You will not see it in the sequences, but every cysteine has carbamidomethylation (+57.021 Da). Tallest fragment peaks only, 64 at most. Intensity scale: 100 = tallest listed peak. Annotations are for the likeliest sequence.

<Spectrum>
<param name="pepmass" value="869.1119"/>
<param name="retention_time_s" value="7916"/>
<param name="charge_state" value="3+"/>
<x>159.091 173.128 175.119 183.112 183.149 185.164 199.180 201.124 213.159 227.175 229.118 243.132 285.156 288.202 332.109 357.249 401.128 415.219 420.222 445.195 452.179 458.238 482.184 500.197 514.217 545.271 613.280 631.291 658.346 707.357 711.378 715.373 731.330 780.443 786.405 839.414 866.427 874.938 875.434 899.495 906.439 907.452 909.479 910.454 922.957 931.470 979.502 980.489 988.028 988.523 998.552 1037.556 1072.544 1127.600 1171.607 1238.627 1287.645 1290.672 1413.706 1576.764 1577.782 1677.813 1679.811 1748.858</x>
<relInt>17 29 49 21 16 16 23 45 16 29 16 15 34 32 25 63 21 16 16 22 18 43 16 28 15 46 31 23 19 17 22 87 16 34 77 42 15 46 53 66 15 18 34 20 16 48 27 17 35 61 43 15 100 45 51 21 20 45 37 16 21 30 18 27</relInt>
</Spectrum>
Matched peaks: 357.249: y(3) +PIK | 780.443: y(7) | 909.479: y(8) +E | 1072.544: y(9) +Y | 1171.607: y(10) +V | 1413.706: y(12) +NQ | 707.357: y(12)^2 | 1576.764: y(13) +Y | 1677.813: y(14) +T | 839.414: y(14)^2 | 1748.858: y(15) +A | 874.938: y(15)^2 | 931.470: y(16)^2 +L | 988.028: y(17)^2 +I | 1037.556: y(18)^2 +V | 201.124: b(2) +LS | 445.195: b(4) +ED | 631.291: b(6) +SV | 866.427: y(15)-NH3^2 | 922.957: y(16)-NH3^2 | 979.502: y(17)-NH3^2 | 183.112: b(2)-H2O | 514.217: b(5)-H2O | 613.280: b(6)-H2O | 1679.811: b(15)-NH3 | 173.128: a(2) | 185.164: int VI-CO | 199.180: int IL-CO | 213.159: int VI | 227.175: int IL | 332.109: int SED | 415.219: int DSVI | 875.434: y(15)^2 iso1 | 988.523: y(17)^2 iso1
Interpretation: LSEDSVILATYNQVYEGTHQPIK [secure, 99%]
PTMs: none; Elemental formula: C116H181N29O39; Calculated monoisotopic mass: 2604.3071 Da; Error: +2.6 ppm; Intensity explained: 54%; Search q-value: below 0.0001; Source protein: Protein argonaute (ago, O67434); Residues: 620-642; Organism: Aquifex aeolicus; Order not fixed by the main ion series: L1-S2, E3-D4, N12-Q13, G17-Q20, P21-K23
Probably co-isolated: LGNYYEVLAGLSPGER/2 at m/z 869.44, with 175.119: y(1) | 285.156: b(3) | 458.238: y(4) | 545.271: y(5) | 715.373: y(7) | 786.405: y(8) | 899.495: y(9) | 1127.600: y(11) | 1290.672: y(12)

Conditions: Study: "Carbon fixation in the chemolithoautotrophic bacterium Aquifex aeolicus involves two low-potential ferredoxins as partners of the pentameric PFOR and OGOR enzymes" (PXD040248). Sampled organism(s): Aquifex aeolicus. Sample conditions: strain: VF5; material: cells; medium: SME mineral medium with thiosulfate under H2/CO2; time: late exponential phase; extract: total protein extract (5% SDS), S-Trap digestion. Proteolytic enzyme: trypsin. These are HCD spectra acquired on Q Exactive.